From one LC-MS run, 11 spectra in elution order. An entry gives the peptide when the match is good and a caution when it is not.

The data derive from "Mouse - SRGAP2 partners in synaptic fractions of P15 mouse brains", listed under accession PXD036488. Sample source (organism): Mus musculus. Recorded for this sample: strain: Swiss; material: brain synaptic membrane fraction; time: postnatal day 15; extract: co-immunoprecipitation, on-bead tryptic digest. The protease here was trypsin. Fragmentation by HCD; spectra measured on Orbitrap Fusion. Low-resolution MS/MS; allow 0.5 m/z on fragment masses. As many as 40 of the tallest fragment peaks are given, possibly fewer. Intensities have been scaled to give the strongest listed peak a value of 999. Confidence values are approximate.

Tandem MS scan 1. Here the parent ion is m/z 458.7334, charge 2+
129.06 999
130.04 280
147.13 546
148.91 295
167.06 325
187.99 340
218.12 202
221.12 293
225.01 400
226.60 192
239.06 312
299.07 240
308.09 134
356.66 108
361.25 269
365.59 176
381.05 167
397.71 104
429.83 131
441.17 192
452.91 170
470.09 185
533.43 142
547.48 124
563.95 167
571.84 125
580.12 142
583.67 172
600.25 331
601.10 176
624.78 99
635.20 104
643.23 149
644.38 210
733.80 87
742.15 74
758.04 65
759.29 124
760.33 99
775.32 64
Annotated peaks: nothing assigned
Interpretation: unknown

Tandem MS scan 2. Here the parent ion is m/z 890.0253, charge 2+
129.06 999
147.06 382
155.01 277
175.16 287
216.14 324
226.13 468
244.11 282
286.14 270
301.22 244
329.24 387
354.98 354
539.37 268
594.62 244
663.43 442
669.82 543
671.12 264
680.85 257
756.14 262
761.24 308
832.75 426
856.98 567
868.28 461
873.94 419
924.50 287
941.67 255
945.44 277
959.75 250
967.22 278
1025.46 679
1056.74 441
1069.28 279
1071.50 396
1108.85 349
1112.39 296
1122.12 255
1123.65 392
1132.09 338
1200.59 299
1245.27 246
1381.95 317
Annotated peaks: nothing assigned
Interpretation: none found

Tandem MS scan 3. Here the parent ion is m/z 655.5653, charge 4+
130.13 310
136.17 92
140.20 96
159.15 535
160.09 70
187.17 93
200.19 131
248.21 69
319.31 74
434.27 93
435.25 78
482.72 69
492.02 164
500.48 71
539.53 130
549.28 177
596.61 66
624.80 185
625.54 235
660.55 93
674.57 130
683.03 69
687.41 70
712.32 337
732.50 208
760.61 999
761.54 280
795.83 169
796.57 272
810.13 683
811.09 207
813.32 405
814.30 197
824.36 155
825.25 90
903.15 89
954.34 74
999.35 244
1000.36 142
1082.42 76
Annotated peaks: nothing assigned
Interpretation: unassigned

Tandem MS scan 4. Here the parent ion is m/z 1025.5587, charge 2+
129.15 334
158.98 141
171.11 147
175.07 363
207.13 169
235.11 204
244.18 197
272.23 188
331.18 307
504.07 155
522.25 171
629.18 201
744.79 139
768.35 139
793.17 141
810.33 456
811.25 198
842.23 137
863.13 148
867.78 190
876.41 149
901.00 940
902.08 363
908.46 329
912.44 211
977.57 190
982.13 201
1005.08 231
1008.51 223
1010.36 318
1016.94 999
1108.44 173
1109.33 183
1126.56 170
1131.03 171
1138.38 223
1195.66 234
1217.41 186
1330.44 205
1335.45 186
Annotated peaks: 175.07 y1 +R | 331.18 y2 +R | 158.98 b2 +AS | 1330.44 b14 | 842.23 b9-H2O | 1016.94 prec-H2O++
Interpretation: ASGFADIPTGKTSPYILRR
Probability correct: 0.40

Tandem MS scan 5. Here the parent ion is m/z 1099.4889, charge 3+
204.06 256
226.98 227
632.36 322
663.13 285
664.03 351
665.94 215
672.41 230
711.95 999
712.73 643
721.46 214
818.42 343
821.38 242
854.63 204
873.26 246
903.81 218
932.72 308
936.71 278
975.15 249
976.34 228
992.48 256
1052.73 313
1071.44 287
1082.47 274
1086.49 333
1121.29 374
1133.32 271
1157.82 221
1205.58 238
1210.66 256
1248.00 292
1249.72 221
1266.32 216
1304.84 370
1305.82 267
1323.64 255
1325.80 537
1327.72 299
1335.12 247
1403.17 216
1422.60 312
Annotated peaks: nothing assigned
Interpretation: not identified

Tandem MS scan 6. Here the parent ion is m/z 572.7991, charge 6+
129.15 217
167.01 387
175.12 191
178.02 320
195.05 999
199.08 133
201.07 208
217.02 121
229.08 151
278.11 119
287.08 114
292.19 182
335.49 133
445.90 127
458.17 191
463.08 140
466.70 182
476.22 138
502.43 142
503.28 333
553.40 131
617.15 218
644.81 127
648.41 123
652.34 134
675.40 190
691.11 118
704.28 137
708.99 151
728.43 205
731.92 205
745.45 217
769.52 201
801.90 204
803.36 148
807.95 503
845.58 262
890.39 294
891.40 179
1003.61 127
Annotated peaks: 175.12 y1 +R | 503.28 y4 +SLK | 675.40 y6 +TA | 803.36 y7 +Q | 890.39 y8 +S | 445.90 y8++ | 1003.61 y9 +L | 502.43 y9++ | 617.15 y17+++ | 731.92 y20+++ +DND | 769.52 y21+++ +L | 807.95 y22+++ +D | 845.58 y23+++ +L | 195.05 b2 +GH | 652.34 b7-H2O | 167.01 a2 | 292.19 b3 or b6++ | 891.40 y8 M+1
Interpretation: GHPGPHSPMLDLDNDVRPSVLGHLSQTASLKR
Probability correct: 0.99
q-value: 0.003
From protein: Exocyst complex component 2 (Exoc2, Q9D4H1)
Location: 398-429
Residues whose order the peaks leave open: G1-H2, P3-M9, D13-D15, V16-H23, T27-A28, S29-K31

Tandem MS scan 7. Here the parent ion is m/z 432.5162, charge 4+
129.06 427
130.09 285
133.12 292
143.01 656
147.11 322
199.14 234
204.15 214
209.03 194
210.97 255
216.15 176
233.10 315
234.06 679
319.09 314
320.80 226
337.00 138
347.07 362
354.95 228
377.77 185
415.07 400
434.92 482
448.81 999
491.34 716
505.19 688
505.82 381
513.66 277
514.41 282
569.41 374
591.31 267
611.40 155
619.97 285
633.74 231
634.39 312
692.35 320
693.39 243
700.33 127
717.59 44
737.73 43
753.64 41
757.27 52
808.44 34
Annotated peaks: nothing assigned
Interpretation: unidentified

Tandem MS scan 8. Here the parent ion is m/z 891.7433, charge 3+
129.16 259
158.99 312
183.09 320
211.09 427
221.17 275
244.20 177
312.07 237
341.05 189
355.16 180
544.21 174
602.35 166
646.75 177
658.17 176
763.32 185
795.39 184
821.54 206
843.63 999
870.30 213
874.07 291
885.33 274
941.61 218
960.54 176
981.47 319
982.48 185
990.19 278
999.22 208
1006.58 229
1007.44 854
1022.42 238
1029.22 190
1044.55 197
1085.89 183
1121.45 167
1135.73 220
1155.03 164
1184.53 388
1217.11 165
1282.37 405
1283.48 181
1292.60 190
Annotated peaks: nothing assigned
Interpretation: unidentified

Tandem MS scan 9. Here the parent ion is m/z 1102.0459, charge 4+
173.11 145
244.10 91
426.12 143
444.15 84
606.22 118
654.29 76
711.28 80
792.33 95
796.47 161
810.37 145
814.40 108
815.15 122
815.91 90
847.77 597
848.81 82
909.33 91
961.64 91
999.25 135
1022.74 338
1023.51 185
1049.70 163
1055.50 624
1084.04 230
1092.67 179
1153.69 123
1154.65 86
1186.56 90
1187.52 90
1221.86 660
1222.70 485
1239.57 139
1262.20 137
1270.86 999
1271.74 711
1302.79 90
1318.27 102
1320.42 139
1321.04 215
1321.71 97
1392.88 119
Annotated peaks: nothing assigned
Interpretation: unknown

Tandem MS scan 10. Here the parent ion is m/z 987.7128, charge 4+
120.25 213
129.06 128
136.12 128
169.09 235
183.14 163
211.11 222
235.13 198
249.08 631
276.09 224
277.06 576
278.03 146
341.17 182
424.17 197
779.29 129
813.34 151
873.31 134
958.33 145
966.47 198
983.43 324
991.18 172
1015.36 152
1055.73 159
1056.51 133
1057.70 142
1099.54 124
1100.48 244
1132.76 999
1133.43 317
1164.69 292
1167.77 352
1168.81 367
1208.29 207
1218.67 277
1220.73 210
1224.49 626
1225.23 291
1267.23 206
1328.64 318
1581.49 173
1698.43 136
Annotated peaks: nothing assigned
Interpretation: not identified

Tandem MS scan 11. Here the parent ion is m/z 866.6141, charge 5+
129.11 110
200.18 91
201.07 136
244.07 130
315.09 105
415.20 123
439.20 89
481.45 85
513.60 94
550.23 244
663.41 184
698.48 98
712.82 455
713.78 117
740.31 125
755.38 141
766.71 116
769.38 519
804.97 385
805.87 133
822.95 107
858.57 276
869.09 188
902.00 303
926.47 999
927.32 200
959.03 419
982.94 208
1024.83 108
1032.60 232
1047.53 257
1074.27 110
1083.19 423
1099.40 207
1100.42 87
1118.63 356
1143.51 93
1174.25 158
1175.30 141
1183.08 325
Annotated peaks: 1047.53 y9 | 822.95 y14++ | 858.57 y15++ +A | 959.03 y17++ +NS | 1032.60 y18++ +M[+15.9949] | 1118.63 y20++ +AT | 1183.08 y21++ +E | 1099.40 b9 | 550.23 b9++ | 663.41 b11++ +PE | 712.82 b12++ +V | 769.38 b13++ +I | 869.09 b15++ +AQ | 926.47 b16++ +D | 982.94 b17++ +I | 129.11 y1-H2O | 200.18 y2-H2O | 201.07 y2-NH3 | 804.97 b14++ or b21+++ | 902.00 y16++ or y24-H2O+++ | 1083.19 y19++ or b19++ | 1100.42 b9 M+1
Interpretation: SFNNHRPMDPEVIAQDIEATM[+15.9949]NSALNELQELERQSSAK
Probability correct: 0.90
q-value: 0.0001
From protein: SLIT-ROBO Rho GTPase-activating protein 2 (Srgap2, Q91Z67)
Location: 930-967
Residues whose order the peaks leave open: S1-D9, P10-E11, A14-Q15, A19-T20, N22-S23, L25-Q29, E30-K38